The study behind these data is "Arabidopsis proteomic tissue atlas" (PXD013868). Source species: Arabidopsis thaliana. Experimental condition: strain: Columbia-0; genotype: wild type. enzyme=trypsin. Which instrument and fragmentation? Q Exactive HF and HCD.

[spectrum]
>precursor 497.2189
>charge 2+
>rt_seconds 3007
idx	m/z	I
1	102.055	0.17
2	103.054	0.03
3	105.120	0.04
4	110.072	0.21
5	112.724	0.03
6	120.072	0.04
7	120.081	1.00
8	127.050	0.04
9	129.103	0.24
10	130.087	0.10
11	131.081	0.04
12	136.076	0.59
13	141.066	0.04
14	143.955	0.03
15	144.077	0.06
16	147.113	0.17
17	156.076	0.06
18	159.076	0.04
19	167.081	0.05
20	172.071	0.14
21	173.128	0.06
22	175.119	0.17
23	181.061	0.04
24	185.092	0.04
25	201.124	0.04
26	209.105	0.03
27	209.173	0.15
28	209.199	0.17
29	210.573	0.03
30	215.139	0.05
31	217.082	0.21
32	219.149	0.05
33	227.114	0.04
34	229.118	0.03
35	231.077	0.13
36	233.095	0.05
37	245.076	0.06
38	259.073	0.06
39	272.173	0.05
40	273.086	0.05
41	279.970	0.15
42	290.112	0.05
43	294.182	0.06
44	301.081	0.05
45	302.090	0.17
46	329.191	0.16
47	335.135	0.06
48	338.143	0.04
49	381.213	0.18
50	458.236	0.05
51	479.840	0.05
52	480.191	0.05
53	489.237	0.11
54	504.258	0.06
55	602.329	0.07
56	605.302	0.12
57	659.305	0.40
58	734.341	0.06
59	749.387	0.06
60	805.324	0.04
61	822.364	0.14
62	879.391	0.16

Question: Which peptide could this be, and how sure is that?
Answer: NGYYDSFK (99%)

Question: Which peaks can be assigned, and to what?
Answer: 147.113 (y1); 294.182 (y2); 381.213 (y3); 659.305 (y5); 822.364 (y6); 879.391 (y7); 172.071 (b2); 335.135 (b3); 129.103 (y1-H2O); 130.087 (y1-NH3); 480.191 (b4-H2O); 144.077 (a2); 120.081 (imm F); 136.076 (imm Y)

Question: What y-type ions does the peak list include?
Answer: y1, y2, y3, y5, y6 and y7.

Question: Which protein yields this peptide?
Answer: Protein EDS1 (EDS1, Q9SU72), residues 404 to 411; it is shared, with other genes numbering 9.